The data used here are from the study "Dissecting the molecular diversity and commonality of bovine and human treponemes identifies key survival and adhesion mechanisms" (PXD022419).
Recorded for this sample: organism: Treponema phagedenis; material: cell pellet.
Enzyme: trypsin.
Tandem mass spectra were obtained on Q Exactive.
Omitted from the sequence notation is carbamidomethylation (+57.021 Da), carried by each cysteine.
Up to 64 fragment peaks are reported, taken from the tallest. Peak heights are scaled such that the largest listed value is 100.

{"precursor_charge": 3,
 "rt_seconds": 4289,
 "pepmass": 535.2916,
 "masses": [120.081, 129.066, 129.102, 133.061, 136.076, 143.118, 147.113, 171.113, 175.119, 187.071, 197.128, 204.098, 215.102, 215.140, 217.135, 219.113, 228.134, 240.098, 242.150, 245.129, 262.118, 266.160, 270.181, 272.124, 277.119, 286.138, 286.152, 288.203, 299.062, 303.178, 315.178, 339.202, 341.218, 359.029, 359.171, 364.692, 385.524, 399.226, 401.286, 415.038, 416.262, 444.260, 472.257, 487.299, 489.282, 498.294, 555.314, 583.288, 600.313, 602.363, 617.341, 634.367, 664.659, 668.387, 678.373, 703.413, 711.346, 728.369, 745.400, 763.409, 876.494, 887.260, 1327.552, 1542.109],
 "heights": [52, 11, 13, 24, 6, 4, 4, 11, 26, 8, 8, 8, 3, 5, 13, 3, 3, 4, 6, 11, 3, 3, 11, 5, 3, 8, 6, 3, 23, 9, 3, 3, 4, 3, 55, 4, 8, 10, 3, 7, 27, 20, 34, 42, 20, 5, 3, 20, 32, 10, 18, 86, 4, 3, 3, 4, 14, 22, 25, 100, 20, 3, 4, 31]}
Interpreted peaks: {"175.119": "y1 +R", "303.178": "y2 +Q", "416.262": "y3 +L", "487.299": "y4 +A", "634.367": "y5 +F", "763.409": "y6 +E", "876.494": "y7 +I", "245.129": "b2 +PF", "359.171": "b3 +N", "472.257": "b4 +L", "600.313": "b5 +Q", "728.369": "b6 +Q", "286.152": "y2-17", "617.341": "y5-17", "745.400": "y6-18", "583.288": "b5-17", "711.346": "b6-17", "217.135": "a2", "444.260": "a4", "219.113": "int. FA", "228.134": "int. NL", "242.150": "int. LQ", "262.118": "int. FN", "277.119": "int. EF", "120.081": "imm F"}
Proposed sequence: PFNLQQIEFALQR (0.99)
Mods: none | Intensity explained: 69% | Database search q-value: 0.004 | Residues whose order the peaks leave open: P1-F2